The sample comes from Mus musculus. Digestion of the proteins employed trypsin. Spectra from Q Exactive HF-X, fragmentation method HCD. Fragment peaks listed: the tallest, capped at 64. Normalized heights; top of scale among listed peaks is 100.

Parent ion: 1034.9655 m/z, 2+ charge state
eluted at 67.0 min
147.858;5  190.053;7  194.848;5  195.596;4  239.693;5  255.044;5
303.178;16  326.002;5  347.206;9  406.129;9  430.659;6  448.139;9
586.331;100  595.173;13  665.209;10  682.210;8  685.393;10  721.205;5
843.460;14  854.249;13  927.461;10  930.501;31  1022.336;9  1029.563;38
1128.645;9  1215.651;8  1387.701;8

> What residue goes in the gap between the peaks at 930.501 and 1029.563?
The distance between the peaks is 99.062, which fits the residue mass of valine (V), 99.068.

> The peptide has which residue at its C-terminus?
Arginine, symbol R.

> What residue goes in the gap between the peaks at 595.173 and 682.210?
Observed 87.037, residue mass 87.032, matched to serine (S).

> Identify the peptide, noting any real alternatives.
[Acetyl]-M[Oxidation]EEM[Oxidation]SGDSVVSSAVPAAATR (firm)

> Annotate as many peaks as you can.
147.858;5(unassigned)  190.053;7(b_1+)  194.848;5(unassigned)  195.596;4(unassigned)  239.693;5(unassigned)  255.044;5(unassigned)
303.178;16(unassigned)  326.002;5(unassigned)  347.206;9(y_3+)  406.129;9(int(EEM[Oxidation]))  430.659;6(unassigned)  448.139;9(b_3+)
586.331;100(y_6+)  595.173;13(b_4+)  665.209;10(unassigned)  682.210;8(b_5+)  685.393;10(y_7+)  721.205;5(b_6-H2O+)
843.460;14(y_9+)  854.249;13(b_7+)  927.461;10(unassigned)  930.501;31(y_10+)  1022.336;9(b_9-H2O+)  1029.563;38(y_11+)
1128.645;9(y_12+)  1215.651;8(y_13+)  1387.701;8(y_15+)

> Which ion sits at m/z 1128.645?
You are looking at y_12+ at m/z 1128.645, which corresponds to the last 12 residues (VVSSAVPAAATR), charge 1+.

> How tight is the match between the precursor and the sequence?
Taking 1034.9617 as the calculated m/z, the error equals +3.7 ppm.

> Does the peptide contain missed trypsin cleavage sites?
The peptide contains none.